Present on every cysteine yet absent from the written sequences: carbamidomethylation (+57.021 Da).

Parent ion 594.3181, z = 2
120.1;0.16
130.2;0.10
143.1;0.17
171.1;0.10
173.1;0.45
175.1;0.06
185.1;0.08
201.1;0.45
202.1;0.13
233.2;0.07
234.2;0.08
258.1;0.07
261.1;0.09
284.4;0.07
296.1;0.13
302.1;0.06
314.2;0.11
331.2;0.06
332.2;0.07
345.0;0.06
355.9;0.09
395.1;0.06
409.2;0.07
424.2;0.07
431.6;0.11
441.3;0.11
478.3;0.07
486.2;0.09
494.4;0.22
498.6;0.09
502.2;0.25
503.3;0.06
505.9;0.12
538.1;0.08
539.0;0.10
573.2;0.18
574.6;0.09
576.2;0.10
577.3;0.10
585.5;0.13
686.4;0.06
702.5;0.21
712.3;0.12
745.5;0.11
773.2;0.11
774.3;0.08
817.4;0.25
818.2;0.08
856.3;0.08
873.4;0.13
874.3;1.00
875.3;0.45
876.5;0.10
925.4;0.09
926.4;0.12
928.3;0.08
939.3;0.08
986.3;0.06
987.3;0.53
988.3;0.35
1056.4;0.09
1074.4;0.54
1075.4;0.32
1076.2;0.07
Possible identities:
1. ISLGDEAAVFR[Label:13C(6)15N(4)] 0.99
Chemical formula: C46[13C]6H84N10[15N]4O17; Monoisotopic mass: 1186.6222 Da; Precursor error: -0.4 ppm; Matched intensity: 65%; Cleavages seen: 9 of 10; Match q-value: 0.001; Observed mass: 1186.622 Da
Matched peaks: 120.1 = imm(F); 173.1 = a2; 185.1 = y1; 201.1 = b2; 296.1 = b3-H2O; 314.2 = b3; 332.2 = y2; 409.2 = y7(2+); 486.2 = b5; 494.4 = y9(2+); 502.2 = y4; 503.3 = y4 isotope; 538.1 = y10(2+); 573.2 = y5; 585.5 = prec-H2O(2+); 686.4 = b7; 702.5 = y6; 817.4 = y7; 818.2 = y7 isotope; 874.3 = y8; 875.3 = y8 isotope; 987.3 = y9; 988.3 = y9 isotope; 1056.4 = y10-H2O; 1074.4 = y10; 1075.4 = y10 isotope

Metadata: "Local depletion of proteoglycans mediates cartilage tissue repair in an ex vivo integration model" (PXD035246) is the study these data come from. The specimen is from Sus scrofa domesticus. Experimental condition: material: articular cartilage explant; medium: SILAC DMEM with 10% dialyzed FBS, heavy arginine and lysine. Digest: trypsin. How were the spectra acquired? On Orbitrap Fusion Lumos, using HCD. Fragments were measured at unit resolution, so match them within 0.5 m/z.